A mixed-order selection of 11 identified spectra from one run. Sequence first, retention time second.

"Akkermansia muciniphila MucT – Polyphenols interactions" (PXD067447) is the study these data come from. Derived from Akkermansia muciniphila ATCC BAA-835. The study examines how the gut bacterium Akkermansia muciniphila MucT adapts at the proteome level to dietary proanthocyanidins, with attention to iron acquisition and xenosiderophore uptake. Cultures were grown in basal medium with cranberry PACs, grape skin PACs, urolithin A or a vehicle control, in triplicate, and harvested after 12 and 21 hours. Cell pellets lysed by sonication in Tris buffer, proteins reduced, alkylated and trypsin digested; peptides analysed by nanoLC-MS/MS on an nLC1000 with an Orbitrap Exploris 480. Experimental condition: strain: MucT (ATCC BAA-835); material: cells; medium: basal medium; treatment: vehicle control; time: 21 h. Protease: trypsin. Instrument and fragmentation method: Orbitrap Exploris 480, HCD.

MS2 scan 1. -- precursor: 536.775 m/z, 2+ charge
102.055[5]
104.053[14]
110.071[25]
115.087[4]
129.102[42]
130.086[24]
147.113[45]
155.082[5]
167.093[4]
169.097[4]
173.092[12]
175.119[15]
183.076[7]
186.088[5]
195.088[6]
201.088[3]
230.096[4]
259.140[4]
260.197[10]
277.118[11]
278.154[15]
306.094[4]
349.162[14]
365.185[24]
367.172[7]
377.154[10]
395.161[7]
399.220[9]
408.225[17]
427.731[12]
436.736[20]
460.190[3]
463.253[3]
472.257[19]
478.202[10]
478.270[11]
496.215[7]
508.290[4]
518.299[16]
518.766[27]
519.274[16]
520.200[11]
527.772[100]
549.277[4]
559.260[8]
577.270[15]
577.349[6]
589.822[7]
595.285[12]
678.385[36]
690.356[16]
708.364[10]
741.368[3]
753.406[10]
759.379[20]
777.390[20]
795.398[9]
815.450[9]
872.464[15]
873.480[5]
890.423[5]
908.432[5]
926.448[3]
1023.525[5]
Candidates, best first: {"EAGHTVISMK": "firm, 99%"}
Explained peaks:
102.055[5] (a1)
104.053[14] (Imm-M)
110.071[25] (Imm-H)
115.087[4] (n/a)
129.102[42] (y1-H2O)
130.086[24] (y1-NH3)
147.113[45] (y1)
155.082[5] (n/a)
167.093[4] (int(GH-CO))
169.097[4] (n/a)
173.092[12] (a2)
175.119[15] (n/a)
183.076[7] (b2-H2O)
186.088[5] (n/a)
195.088[6] (int(GH))
201.088[3] (b2)
230.096[4] (n/a)
259.140[4] (n/a)
260.197[10] (n/a)
277.118[11] (n/a)
278.154[15] (y2)
306.094[4] (n/a)
349.162[14] (n/a)
365.185[24] (y3)
367.172[7] (a4)
377.154[10] (b4-H2O)
395.161[7] (b4)
399.220[9] (y7-H2O++)
408.225[17] (y7++)
427.731[12] (y8-H2O++)
436.736[20] (y8++)
460.190[3] (n/a)
463.253[3] (y9-H2O++)
472.257[19] (y9++)
478.202[10] (b5-H2O)
478.270[11] (y4)
496.215[7] (b5)
508.290[4] (n/a)
518.299[16] (n/a)
518.766[27] (n/a)
519.274[16] (n/a)
520.200[11] (n/a)
527.772[100] (precursor-H2O++)
549.277[4] (n/a)
559.260[8] (n/a)
577.270[15] (b6-H2O)
577.349[6] (n/a)
589.822[7] (n/a)
595.285[12] (b6)
678.385[36] (y6)
690.356[16] (b7-H2O)
708.364[10] (b7)
741.368[3] (n/a)
753.406[10] (n/a)
759.379[20] (n/a)
777.390[20] (b8-H2O)
795.398[9] (b8)
815.450[9] (y7)
872.464[15] (y8)
873.480[5] (n/a)
890.423[5] (n/a)
908.432[5] (b9-H2O)
926.448[3] (b9)
1023.525[5] (n/a)
Elution time: 11.8 minutes

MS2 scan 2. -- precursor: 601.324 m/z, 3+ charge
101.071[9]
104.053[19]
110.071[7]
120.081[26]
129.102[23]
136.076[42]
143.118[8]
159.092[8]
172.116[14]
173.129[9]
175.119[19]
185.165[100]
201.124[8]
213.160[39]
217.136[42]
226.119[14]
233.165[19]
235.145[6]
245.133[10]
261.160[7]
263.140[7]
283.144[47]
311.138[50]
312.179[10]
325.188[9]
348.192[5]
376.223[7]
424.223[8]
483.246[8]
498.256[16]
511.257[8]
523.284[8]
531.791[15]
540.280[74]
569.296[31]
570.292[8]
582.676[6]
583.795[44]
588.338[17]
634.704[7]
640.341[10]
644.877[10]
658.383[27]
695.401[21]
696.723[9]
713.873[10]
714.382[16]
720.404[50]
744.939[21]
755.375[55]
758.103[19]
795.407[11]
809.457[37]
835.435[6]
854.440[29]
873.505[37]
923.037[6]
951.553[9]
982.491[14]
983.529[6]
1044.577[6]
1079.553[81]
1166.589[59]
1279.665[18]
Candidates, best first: {"IVYFISPQVWAWHR": "firm, 99%"}
Explained peaks:
101.071[9] (Imm-Q)
104.053[19] (n/a)
110.071[7] (Imm-H)
120.081[26] (Imm-F)
129.102[23] (n/a)
136.076[42] (Imm-Y)
143.118[8] (n/a)
159.092[8] (Imm-W)
172.116[14] (n/a)
173.129[9] (int(IS-CO))
175.119[19] (y1)
185.165[100] (a2)
201.124[8] (int(IS))
213.160[39] (b2)
217.136[42] (n/a)
226.119[14] (int(PQ))
233.165[19] (int(FI-CO))
235.145[6] (int(VY-CO))
245.133[10] (n/a)
261.160[7] (int(FI))
263.140[7] (int(VY))
283.144[47] (int(YF-CO))
311.138[50] (int(YF))
312.179[10] (y2)
325.188[9] (int(PQV))
348.192[5] (int(FIS))
376.223[7] (b3)
424.223[8] (int(YFI))
483.246[8] (y7-NH3++)
498.256[16] (y3)
511.257[8] (int(YFIS))
523.284[8] (b4)
531.791[15] (n/a)
540.280[74] (y8++)
569.296[31] (y4)
570.292[8] (n/a)
582.676[6] (n/a)
583.795[44] (y9++)
588.338[17] (n/a)
634.704[7] (n/a)
640.341[10] (y10++)
644.877[10] (n/a)
658.383[27] (n/a)
695.401[21] (n/a)
696.723[9] (n/a)
713.873[10] (y11++)
714.382[16] (n/a)
720.404[50] (n/a)
744.939[21] (n/a)
755.375[55] (y5)
758.103[19] (n/a)
795.407[11] (y12++)
809.457[37] (n/a)
835.435[6] (n/a)
854.440[29] (y6)
873.505[37] (n/a)
923.037[6] (n/a)
951.553[9] (n/a)
982.491[14] (y7)
983.529[6] (n/a)
1044.577[6] (n/a)
1079.553[81] (y8)
1166.589[59] (y9)
1279.665[18] (y10)
Elution time: 43.4 minutes

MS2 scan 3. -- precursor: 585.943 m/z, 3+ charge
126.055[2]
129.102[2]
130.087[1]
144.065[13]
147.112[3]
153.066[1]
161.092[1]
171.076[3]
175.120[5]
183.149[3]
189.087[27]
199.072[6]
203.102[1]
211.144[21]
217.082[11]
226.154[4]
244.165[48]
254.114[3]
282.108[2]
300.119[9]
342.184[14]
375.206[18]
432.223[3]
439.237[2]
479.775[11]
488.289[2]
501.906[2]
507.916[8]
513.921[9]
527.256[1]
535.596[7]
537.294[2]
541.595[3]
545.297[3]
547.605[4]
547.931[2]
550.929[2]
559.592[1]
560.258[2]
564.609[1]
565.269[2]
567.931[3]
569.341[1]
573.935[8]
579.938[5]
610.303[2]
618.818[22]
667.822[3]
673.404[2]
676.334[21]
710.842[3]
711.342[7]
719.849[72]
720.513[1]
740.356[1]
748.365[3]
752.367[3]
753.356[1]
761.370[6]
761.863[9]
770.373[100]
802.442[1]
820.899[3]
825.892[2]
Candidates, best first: {"DTTSDYDREKLQER": "firm, 99%"}
Explained peaks:
126.055[2] (n/a)
129.102[2] (n/a)
130.087[1] (n/a)
144.065[13] (n/a)
147.112[3] (n/a)
153.066[1] (n/a)
161.092[1] (n/a)
171.076[3] (n/a)
175.120[5] (y1)
183.149[3] (n/a)
189.087[27] (a2)
199.072[6] (b2-H2O)
203.102[1] (int(TT))
211.144[21] (n/a)
217.082[11] (b2)
226.154[4] (n/a)
244.165[48] (n/a)
254.114[3] (n/a)
282.108[2] (n/a)
300.119[9] (b3-H2O)
342.184[14] (n/a)
375.206[18] (n/a)
432.223[3] (y3)
439.237[2] (n/a)
479.775[11] (y7++)
488.289[2] (n/a)
501.906[2] (n/a)
507.916[8] (n/a)
513.921[9] (y12+++)
527.256[1] (n/a)
535.596[7] (n/a)
537.294[2] (y8++)
541.595[3] (n/a)
545.297[3] (n/a)
547.605[4] (y13+++)
547.931[2] (n/a)
550.929[2] (n/a)
559.592[1] (n/a)
560.258[2] (n/a)
564.609[1] (n/a)
565.269[2] (n/a)
567.931[3] (n/a)
569.341[1] (n/a)
573.935[8] (n/a)
579.938[5] (precursor-H2O+++)
610.303[2] (y9-NH3++)
618.818[22] (y9++)
667.822[3] (y10-NH3++)
673.404[2] (y5)
676.334[21] (y10++)
710.842[3] (y11-H2O++)
711.342[7] (y11-NH3++)
719.849[72] (y11++)
720.513[1] (n/a)
740.356[1] (n/a)
748.365[3] (n/a)
752.367[3] (n/a)
753.356[1] (n/a)
761.370[6] (y12-H2O++)
761.863[9] (y12-NH3++)
770.373[100] (y12++)
802.442[1] (y6)
820.899[3] (y13++)
825.892[2] (n/a)
Elution time: 11.5 minutes

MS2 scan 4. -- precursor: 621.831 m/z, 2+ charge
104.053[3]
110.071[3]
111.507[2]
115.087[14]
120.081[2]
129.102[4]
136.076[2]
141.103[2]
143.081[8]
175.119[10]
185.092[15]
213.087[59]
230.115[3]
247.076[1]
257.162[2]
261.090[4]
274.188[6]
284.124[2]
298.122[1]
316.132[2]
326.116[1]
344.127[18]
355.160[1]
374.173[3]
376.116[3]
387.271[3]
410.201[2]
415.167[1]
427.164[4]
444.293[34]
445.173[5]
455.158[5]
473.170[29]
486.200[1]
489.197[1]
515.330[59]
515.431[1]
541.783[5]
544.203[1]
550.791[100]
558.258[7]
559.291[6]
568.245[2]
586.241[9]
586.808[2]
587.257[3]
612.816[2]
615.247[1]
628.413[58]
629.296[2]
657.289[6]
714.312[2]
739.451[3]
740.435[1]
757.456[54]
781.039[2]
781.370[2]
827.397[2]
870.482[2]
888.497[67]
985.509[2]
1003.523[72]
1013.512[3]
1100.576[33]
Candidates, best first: {"AAPDMELAGIVR": "firm, 99%"}
Explained peaks:
104.053[3] (Imm-M)
110.071[3] (n/a)
111.507[2] (n/a)
115.087[14] (a2)
120.081[2] (n/a)
129.102[4] (n/a)
136.076[2] (n/a)
141.103[2] (n/a)
143.081[8] (b2)
175.119[10] (y1)
185.092[15] (int(PD-CO))
213.087[59] (int(PD))
230.115[3] (n/a)
247.076[1] (int(DM))
257.162[2] (y2-NH3)
261.090[4] (int(ME))
274.188[6] (y2)
284.124[2] (int(APD))
298.122[1] (n/a)
316.132[2] (n/a)
326.116[1] (n/a)
344.127[18] (int(PDM))
355.160[1] (b4)
374.173[3] (int(MEL))
376.116[3] (int(DME))
387.271[3] (y3)
410.201[2] (n/a)
415.167[1] (int(APDM))
427.164[4] (n/a)
444.293[34] (y4)
445.173[5] (n/a)
455.158[5] (n/a)
473.170[29] (int(PDME))
486.200[1] (b5)
489.197[1] (int(DMEL))
515.330[59] (y5)
515.431[1] (n/a)
541.783[5] (y10-H2O++)
544.203[1] (n/a)
550.791[100] (y10++)
558.258[7] (n/a)
559.291[6] (n/a)
568.245[2] (n/a)
586.241[9] (n/a)
586.808[2] (n/a)
587.257[3] (n/a)
612.816[2] (n/a)
615.247[1] (b6)
628.413[58] (y6)
629.296[2] (n/a)
657.289[6] (int(PDMELA))
714.312[2] (n/a)
739.451[3] (y7-H2O)
740.435[1] (y7-NH3)
757.456[54] (y7)
781.039[2] (n/a)
781.370[2] (n/a)
827.397[2] (n/a)
870.482[2] (y8-H2O)
888.497[67] (y8)
985.509[2] (y9-H2O)
1003.523[72] (y9)
1013.512[3] (n/a)
1100.576[33] (y10)
Elution time: 30.7 minutes

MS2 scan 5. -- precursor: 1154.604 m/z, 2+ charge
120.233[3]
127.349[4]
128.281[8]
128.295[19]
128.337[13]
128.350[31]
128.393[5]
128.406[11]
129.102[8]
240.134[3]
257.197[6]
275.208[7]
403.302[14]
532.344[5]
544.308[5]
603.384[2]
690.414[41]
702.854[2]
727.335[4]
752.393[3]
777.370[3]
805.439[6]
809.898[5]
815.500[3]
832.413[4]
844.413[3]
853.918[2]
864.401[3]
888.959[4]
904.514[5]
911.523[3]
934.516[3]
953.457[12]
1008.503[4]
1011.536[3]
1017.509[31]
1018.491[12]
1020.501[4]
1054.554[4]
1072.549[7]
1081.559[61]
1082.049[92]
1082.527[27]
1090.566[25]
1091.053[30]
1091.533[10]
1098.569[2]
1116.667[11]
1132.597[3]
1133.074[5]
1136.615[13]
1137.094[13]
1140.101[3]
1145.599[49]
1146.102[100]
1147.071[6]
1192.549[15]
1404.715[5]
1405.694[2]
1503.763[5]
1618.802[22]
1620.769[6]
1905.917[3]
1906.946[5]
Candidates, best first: {"ISSTGSGHHRGDLVVDSAEKKK": "firm, 99%"}
Explained peaks:
120.233[3] (n/a)
127.349[4] (n/a)
128.281[8] (n/a)
128.295[19] (n/a)
128.337[13] (n/a)
128.350[31] (n/a)
128.393[5] (n/a)
128.406[11] (n/a)
129.102[8] (y1-H2O)
240.134[3] (n/a)
257.197[6] (y2-H2O)
275.208[7] (y2)
403.302[14] (y3)
532.344[5] (y4)
544.308[5] (n/a)
603.384[2] (y5)
690.414[41] (y6)
702.854[2] (b14++)
727.335[4] (b8)
752.393[3] (b15++)
777.370[3] (n/a)
805.439[6] (y7)
809.898[5] (b16++)
815.500[3] (n/a)
832.413[4] (n/a)
844.413[3] (b17-H2O++)
853.918[2] (n/a)
864.401[3] (b9)
888.959[4] (n/a)
904.514[5] (y8)
911.523[3] (n/a)
934.516[3] (n/a)
953.457[12] (b19++)
1008.503[4] (b20-H2O++)
1011.536[3] (n/a)
1017.509[31] (b20++)
1018.491[12] (n/a)
1020.501[4] (b10)
1054.554[4] (y20++)
1072.549[7] (b21-H2O++)
1081.559[61] (b21++)
1082.049[92] (n/a)
1082.527[27] (n/a)
1090.566[25] (n/a)
1091.053[30] (n/a)
1091.533[10] (n/a)
1098.569[2] (n/a)
1116.667[11] (y10)
1132.597[3] (n/a)
1133.074[5] (n/a)
1136.615[13] (n/a)
1137.094[13] (n/a)
1140.101[3] (n/a)
1145.599[49] (precursor-H2O++)
1146.102[100] (precursor-NH3++)
1147.071[6] (n/a)
1192.549[15] (b12)
1404.715[5] (b14)
1405.694[2] (n/a)
1503.763[5] (b15)
1618.802[22] (b16)
1620.769[6] (n/a)
1905.917[3] (b19)
1906.946[5] (n/a)
Elution time: 7.9 minutes

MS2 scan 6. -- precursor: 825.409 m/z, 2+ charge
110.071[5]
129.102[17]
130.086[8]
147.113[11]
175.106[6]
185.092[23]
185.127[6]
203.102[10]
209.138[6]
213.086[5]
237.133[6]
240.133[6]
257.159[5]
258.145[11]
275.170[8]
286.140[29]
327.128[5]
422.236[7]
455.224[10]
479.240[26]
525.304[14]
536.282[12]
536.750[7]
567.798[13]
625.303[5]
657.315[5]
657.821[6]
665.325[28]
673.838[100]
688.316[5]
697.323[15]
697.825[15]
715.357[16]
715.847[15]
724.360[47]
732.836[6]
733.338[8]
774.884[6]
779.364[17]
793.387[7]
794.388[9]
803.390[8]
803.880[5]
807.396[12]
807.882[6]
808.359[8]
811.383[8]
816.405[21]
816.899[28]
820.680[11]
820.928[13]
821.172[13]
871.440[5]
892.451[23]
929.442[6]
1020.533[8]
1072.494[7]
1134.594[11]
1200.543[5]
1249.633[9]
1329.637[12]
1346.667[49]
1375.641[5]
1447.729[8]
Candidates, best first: {"TTTPDNKLNENFQK": "firm, 99%"}
Explained peaks:
110.071[5] (n/a)
129.102[17] (y1-H2O)
130.086[8] (y1-NH3)
147.113[11] (y1)
175.106[6] (a2)
185.092[23] (b2-H2O)
185.127[6] (n/a)
203.102[10] (b2)
209.138[6] (n/a)
213.086[5] (int(PD))
237.133[6] (n/a)
240.133[6] (n/a)
257.159[5] (y2-H2O)
258.145[11] (y2-NH3)
275.170[8] (y2)
286.140[29] (b3-H2O)
327.128[5] (int(PDN))
422.236[7] (y3)
455.224[10] (int(PDNK))
479.240[26] (n/a)
525.304[14] (n/a)
536.282[12] (y4)
536.750[7] (n/a)
567.798[13] (y9++)
625.303[5] (y10++)
657.315[5] (n/a)
657.821[6] (n/a)
665.325[28] (y5)
673.838[100] (y11++)
688.316[5] (b12++)
697.323[15] (n/a)
697.825[15] (n/a)
715.357[16] (y12-H2O++)
715.847[15] (y12-NH3++)
724.360[47] (y12++)
732.836[6] (n/a)
733.338[8] (n/a)
774.884[6] (y13++)
779.364[17] (y6)
793.387[7] (n/a)
794.388[9] (n/a)
803.390[8] (n/a)
803.880[5] (n/a)
807.396[12] (n/a)
807.882[6] (n/a)
808.359[8] (n/a)
811.383[8] (n/a)
816.405[21] (precursor-H2O++)
816.899[28] (precursor-NH3++)
820.680[11] (n/a)
820.928[13] (n/a)
821.172[13] (n/a)
871.440[5] (b8)
892.451[23] (y7)
929.442[6] (n/a)
1020.533[8] (y8)
1072.494[7] (n/a)
1134.594[11] (y9)
1200.543[5] (n/a)
1249.633[9] (y10)
1329.637[12] (y11-NH3)
1346.667[49] (y11)
1375.641[5] (b12)
1447.729[8] (y12)
Elution time: 14.1 minutes

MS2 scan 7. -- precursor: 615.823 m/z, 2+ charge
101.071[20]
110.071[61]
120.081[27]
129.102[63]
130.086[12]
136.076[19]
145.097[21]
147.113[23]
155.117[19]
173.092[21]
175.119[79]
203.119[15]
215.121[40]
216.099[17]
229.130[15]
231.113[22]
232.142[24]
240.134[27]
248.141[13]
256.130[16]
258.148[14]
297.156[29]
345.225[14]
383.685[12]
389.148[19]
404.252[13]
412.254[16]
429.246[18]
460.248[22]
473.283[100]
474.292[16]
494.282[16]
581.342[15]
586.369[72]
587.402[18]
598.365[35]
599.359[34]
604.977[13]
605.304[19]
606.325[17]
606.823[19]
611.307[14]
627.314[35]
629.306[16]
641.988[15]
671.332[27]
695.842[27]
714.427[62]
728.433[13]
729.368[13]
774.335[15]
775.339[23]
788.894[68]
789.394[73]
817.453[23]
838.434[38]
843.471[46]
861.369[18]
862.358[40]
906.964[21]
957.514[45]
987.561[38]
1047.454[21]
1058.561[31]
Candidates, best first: {"ATTNEQLGALGR": "firm, 99%"}
Explained peaks:
101.071[20] (Imm-Q)
110.071[61] (n/a)
120.081[27] (n/a)
129.102[63] (n/a)
130.086[12] (n/a)
136.076[19] (n/a)
145.097[21] (a2)
147.113[23] (n/a)
155.117[19] (n/a)
173.092[21] (b2)
175.119[79] (y1)
203.119[15] (n/a)
215.121[40] (n/a)
216.099[17] (n/a)
229.130[15] (n/a)
231.113[22] (n/a)
232.142[24] (y2)
240.134[27] (n/a)
248.141[13] (n/a)
256.130[16] (b3-H2O)
258.148[14] (n/a)
297.156[29] (n/a)
345.225[14] (y3)
383.685[12] (n/a)
389.148[19] (n/a)
404.252[13] (n/a)
412.254[16] (n/a)
429.246[18] (n/a)
460.248[22] (n/a)
473.283[100] (y5)
474.292[16] (n/a)
494.282[16] (n/a)
581.342[15] (n/a)
586.369[72] (y6)
587.402[18] (n/a)
598.365[35] (n/a)
599.359[34] (n/a)
604.977[13] (n/a)
605.304[19] (n/a)
606.325[17] (n/a)
606.823[19] (precursor-H2O++)
611.307[14] (n/a)
627.314[35] (n/a)
629.306[16] (n/a)
641.988[15] (n/a)
671.332[27] (n/a)
695.842[27] (n/a)
714.427[62] (y7)
728.433[13] (n/a)
729.368[13] (n/a)
774.335[15] (n/a)
775.339[23] (n/a)
788.894[68] (n/a)
789.394[73] (n/a)
817.453[23] (n/a)
838.434[38] (n/a)
843.471[46] (y8)
861.369[18] (n/a)
862.358[40] (n/a)
906.964[21] (n/a)
957.514[45] (y9)
987.561[38] (n/a)
1047.454[21] (n/a)
1058.561[31] (y10)
Elution time: 18.5 minutes

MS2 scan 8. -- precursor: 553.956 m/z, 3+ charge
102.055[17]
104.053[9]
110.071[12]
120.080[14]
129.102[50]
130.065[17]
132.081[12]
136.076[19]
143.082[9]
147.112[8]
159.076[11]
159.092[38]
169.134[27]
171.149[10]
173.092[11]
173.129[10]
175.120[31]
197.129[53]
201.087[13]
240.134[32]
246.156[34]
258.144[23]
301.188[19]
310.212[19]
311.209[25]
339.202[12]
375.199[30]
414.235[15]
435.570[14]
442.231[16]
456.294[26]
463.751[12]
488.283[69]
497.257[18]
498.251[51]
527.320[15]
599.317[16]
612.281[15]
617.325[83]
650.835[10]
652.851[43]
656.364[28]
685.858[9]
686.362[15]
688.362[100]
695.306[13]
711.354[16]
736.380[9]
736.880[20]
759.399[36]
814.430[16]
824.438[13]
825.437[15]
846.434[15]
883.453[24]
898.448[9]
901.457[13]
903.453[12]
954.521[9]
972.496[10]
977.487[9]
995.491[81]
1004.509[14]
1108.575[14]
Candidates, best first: {"DGKILETGSAAELEAR": "firm, 99%"}
Explained peaks:
102.055[17] (Imm-E)
104.053[9] (n/a)
110.071[12] (n/a)
120.080[14] (n/a)
129.102[50] (n/a)
130.065[17] (n/a)
132.081[12] (n/a)
136.076[19] (n/a)
143.082[9] (n/a)
147.112[8] (n/a)
159.076[11] (n/a)
159.092[38] (n/a)
169.134[27] (n/a)
171.149[10] (n/a)
173.092[11] (n/a)
173.129[10] (n/a)
175.120[31] (y1)
197.129[53] (n/a)
201.087[13] (n/a)
240.134[32] (n/a)
246.156[34] (y2)
258.144[23] (n/a)
301.188[19] (n/a)
310.212[19] (n/a)
311.209[25] (n/a)
339.202[12] (n/a)
375.199[30] (y3)
414.235[15] (b4)
435.570[14] (n/a)
442.231[16] (b9-H2O++)
456.294[26] (n/a)
463.751[12] (n/a)
488.283[69] (y4)
497.257[18] (n/a)
498.251[51] (n/a)
527.320[15] (b5)
599.317[16] (y5-H2O)
612.281[15] (n/a)
617.325[83] (y5)
650.835[10] (n/a)
652.851[43] (n/a)
656.364[28] (b6)
685.858[9] (n/a)
686.362[15] (n/a)
688.362[100] (y6)
695.306[13] (n/a)
711.354[16] (n/a)
736.380[9] (n/a)
736.880[20] (n/a)
759.399[36] (y7)
814.430[16] (b8)
824.438[13] (n/a)
825.437[15] (n/a)
846.434[15] (y8)
883.453[24] (b9-H2O)
898.448[9] (n/a)
901.457[13] (b9)
903.453[12] (y9)
954.521[9] (n/a)
972.496[10] (b10)
977.487[9] (n/a)
995.491[81] (n/a)
1004.509[14] (y10)
1108.575[14] (n/a)
Further peaks fit a co-eluting peptide: WTASMQKLVDQGHR/3 at m/z 552.95, with 497.26 is y4, 612.28 is y5, 711.35 is y6, 824.44 is y7
Elution time: 22.1 minutes

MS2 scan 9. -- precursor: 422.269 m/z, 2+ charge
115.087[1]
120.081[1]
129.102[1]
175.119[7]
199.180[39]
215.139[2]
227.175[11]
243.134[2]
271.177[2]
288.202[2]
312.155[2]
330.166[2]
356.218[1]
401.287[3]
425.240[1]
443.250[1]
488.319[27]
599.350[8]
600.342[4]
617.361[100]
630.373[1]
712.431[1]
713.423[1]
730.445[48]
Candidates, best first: {"ILESLIR": "firm, 99%"}
Explained peaks:
115.087[1] (n/a)
120.081[1] (n/a)
129.102[1] (n/a)
175.119[7] (y1)
199.180[39] (a2)
215.139[2] (int(LE-CO))
227.175[11] (b2)
243.134[2] (int(LE))
271.177[2] (y2-NH3)
288.202[2] (y2)
312.155[2] (int(LES-H2O))
330.166[2] (int(LES))
356.218[1] (b3)
401.287[3] (y3)
425.240[1] (b4-H2O)
443.250[1] (b4)
488.319[27] (y4)
599.350[8] (y5-H2O)
600.342[4] (n/a)
617.361[100] (y5)
630.373[1] (n/a)
712.431[1] (y6-H2O)
713.423[1] (y6-NH3)
730.445[48] (y6)
Elution time: 27.1 minutes

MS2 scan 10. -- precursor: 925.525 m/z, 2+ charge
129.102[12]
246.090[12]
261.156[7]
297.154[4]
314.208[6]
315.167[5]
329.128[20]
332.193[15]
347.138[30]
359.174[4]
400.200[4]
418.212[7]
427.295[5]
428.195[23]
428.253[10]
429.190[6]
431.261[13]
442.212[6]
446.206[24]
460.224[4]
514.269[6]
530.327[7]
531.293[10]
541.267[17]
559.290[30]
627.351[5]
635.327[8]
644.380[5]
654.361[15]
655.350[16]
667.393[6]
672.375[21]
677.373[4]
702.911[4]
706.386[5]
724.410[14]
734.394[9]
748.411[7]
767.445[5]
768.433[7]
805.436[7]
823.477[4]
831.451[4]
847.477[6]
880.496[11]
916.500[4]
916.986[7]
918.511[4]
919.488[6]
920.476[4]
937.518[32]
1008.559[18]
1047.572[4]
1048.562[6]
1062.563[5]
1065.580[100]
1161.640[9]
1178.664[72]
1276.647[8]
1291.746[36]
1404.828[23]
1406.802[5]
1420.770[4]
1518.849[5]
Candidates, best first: {"MNTVLIIGAGGVGHVVANK": "firm, 99%"}
Explained peaks:
129.102[12] (y1-H2O)
246.090[12] (b2)
261.156[7] (y2)
297.154[4] (n/a)
314.208[6] (int(TVL))
315.167[5] (y3-NH3)
329.128[20] (b3-H2O)
332.193[15] (y3)
347.138[30] (b3)
359.174[4] (n/a)
400.200[4] (n/a)
418.212[7] (a4)
427.295[5] (int(TVLI))
428.195[23] (b4-H2O)
428.253[10] (int(NTVL))
429.190[6] (n/a)
431.261[13] (y4)
442.212[6] (n/a)
446.206[24] (b4)
460.224[4] (n/a)
514.269[6] (n/a)
530.327[7] (y5)
531.293[10] (a5)
541.267[17] (n/a)
559.290[30] (b5)
627.351[5] (n/a)
635.327[8] (n/a)
644.380[5] (a6)
654.361[15] (b6-H2O)
655.350[16] (b6-NH3)
667.393[6] (y6)
672.375[21] (b6)
677.373[4] (n/a)
702.911[4] (n/a)
706.386[5] (n/a)
724.410[14] (y7)
734.394[9] (n/a)
748.411[7] (n/a)
767.445[5] (b7-H2O)
768.433[7] (b7-NH3)
805.436[7] (n/a)
823.477[4] (y8)
831.451[4] (n/a)
847.477[6] (n/a)
880.496[11] (y9)
916.500[4] (n/a)
916.986[7] (n/a)
918.511[4] (n/a)
919.488[6] (n/a)
920.476[4] (n/a)
937.518[32] (y10)
1008.559[18] (y11)
1047.572[4] (n/a)
1048.562[6] (y12-NH3)
1062.563[5] (n/a)
1065.580[100] (y12)
1161.640[9] (y13-NH3)
1178.664[72] (y13)
1276.647[8] (n/a)
1291.746[36] (y14)
1404.828[23] (y15)
1406.802[5] (n/a)
1420.770[4] (n/a)
1518.849[5] (b16)
Elution time: 29.9 minutes

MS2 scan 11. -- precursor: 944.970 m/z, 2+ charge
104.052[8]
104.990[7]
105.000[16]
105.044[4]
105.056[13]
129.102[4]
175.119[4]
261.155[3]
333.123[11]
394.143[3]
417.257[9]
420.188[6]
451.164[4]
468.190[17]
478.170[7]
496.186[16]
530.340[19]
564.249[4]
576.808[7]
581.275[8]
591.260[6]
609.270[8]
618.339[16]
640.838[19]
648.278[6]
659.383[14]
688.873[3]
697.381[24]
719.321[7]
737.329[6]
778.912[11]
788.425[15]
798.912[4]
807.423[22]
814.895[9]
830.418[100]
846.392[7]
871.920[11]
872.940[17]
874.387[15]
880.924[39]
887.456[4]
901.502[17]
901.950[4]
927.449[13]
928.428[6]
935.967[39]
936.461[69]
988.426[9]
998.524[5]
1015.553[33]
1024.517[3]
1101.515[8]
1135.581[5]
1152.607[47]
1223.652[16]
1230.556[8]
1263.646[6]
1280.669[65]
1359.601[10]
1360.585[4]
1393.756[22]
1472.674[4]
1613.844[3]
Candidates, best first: {"SGMGYLGAHNLEELRNK": "firm, 99%"}
Explained peaks:
104.052[8] (Imm-M)
104.990[7] (n/a)
105.000[16] (n/a)
105.044[4] (n/a)
105.056[13] (n/a)
129.102[4] (y1-H2O)
175.119[4] (n/a)
261.155[3] (y2)
333.123[11] (b4)
394.143[3] (n/a)
417.257[9] (y3)
420.188[6] (n/a)
451.164[4] (n/a)
468.190[17] (a5)
478.170[7] (b5-H2O)
496.186[16] (b5)
530.340[19] (y4)
564.249[4] (n/a)
576.808[7] (y9++)
581.275[8] (a6)
591.260[6] (b6-H2O)
609.270[8] (b6)
618.339[16] (n/a)
640.838[19] (y11++)
648.278[6] (b7-H2O)
659.383[14] (y5)
688.873[3] (y12-NH3++)
697.381[24] (y12++)
719.321[7] (b8-H2O)
737.329[6] (b8)
778.912[11] (y13++)
788.425[15] (y6)
798.912[4] (y14-NH3++)
807.423[22] (y14++)
814.895[9] (b15++)
830.418[100] (n/a)
846.392[7] (a9)
871.920[11] (b16++)
872.940[17] (y15++)
874.387[15] (b9)
880.924[39] (n/a)
887.456[4] (n/a)
901.502[17] (y7)
901.950[4] (n/a)
927.449[13] (n/a)
928.428[6] (n/a)
935.967[39] (precursor-H2O++)
936.461[69] (precursor-NH3++)
988.426[9] (b10)
998.524[5] (y8-NH3)
1015.553[33] (y8)
1024.517[3] (n/a)
1101.515[8] (b11)
1135.581[5] (y9-NH3)
1152.607[47] (y9)
1223.652[16] (y10)
1230.556[8] (b12)
1263.646[6] (y11-NH3)
1280.669[65] (y11)
1359.601[10] (b13)
1360.585[4] (n/a)
1393.756[22] (y12)
1472.674[4] (b14)
1613.844[3] (y14)
Elution time: 24.7 minutes